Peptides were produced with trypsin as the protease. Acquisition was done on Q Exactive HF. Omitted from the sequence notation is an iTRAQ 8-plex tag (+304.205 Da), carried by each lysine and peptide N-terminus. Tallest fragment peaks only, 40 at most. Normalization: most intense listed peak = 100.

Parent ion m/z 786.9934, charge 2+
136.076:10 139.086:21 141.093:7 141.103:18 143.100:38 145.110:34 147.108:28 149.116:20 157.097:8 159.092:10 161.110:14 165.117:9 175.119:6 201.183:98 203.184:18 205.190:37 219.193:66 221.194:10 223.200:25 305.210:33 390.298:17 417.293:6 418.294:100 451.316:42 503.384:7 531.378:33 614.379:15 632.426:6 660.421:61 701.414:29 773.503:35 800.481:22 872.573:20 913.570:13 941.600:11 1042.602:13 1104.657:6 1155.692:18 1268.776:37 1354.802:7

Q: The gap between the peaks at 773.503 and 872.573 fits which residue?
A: That is a gap of 99.070, so it matches valine (V) (residue mass 99.068).

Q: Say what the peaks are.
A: 136.076 (imm. Y) | 305.210 (intact tag) | 390.298 (a1+) | 418.294 (b1+) | 451.316 (y1+) | 503.384 (a2+) | 531.378 (b2+) | 614.379 (y2+) | 632.426 (a3+) | 660.421 (b3+) | 701.414 (y3+) | 773.503 (b4+) | 800.481 (y4+) | 872.573 (b5+) | 913.570 (y5+) | 941.600 (b6-H2O+) | 1042.602 (y6+) | 1104.657 (b7-H2O+) | 1155.692 (y7+)

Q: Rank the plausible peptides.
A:
1) LLEIVSYK (secure)

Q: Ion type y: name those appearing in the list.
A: y1, y2, y3, y4, y5, y6 and y7.

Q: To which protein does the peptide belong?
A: Ubiquitin carboxyl-terminal hydrolase 7 (A0A3Q1FVU7), residues 951 to 958 (shared; other genes: 1).